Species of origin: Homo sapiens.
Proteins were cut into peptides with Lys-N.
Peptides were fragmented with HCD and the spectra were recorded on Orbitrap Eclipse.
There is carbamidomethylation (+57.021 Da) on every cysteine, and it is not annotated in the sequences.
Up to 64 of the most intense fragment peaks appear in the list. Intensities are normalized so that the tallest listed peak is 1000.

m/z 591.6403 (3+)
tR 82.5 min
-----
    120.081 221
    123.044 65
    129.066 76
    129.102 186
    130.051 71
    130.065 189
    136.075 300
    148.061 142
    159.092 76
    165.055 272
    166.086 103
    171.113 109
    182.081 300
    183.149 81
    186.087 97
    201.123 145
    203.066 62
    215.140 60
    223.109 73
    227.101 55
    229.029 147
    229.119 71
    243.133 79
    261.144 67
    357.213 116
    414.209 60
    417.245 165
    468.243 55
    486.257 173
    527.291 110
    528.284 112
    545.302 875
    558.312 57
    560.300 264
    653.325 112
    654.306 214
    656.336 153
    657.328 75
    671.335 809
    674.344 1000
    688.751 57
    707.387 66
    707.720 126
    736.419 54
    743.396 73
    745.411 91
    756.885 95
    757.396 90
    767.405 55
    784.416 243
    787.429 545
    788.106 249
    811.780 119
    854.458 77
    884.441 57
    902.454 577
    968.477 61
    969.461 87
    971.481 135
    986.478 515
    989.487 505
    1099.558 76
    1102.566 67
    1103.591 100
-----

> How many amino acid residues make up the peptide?
Number of residues: 15.

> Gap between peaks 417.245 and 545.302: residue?
Gap 128.057: glutamine (Q), residue mass 128.059.

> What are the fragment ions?
y1: 148.061
y2: 261.144
y3: 417.245
y4: 545.302
y5: 674.344
y6: 787.429
y7: 902.454
y8: 989.487
y9: 1102.566
b3: 357.213
b4: 486.257
b6: 671.335
b7: 784.416
b9: 986.478
b10: 1099.558
b13²⁺: 756.885
y1-H2O: 130.051
y2-H2O: 243.133
y4-H2O: 527.291
y5-H2O: 656.336
y7-H2O: 884.441
y8-H2O: 971.481
b2-NH3: 227.101
b4-H2O: 468.243
b6-H2O: 653.325
b6-NH3: 654.306
int GQ: 186.087
int LS: 201.123
int SD: 203.066
int DL: 229.119
int EQR: 414.209

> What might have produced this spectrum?
  KDLEGQLSDLEQRLE - 99%

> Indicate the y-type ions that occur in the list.
y1, y2, y3, y4, y5, y6, y7, y8 and y9.

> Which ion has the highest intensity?
m/z 674.344, ion y5, the last 5 residues (EQRLE), charge 1+.

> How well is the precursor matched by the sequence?
m/z calculated: 591.6390. Resulting error: +2.2 ppm.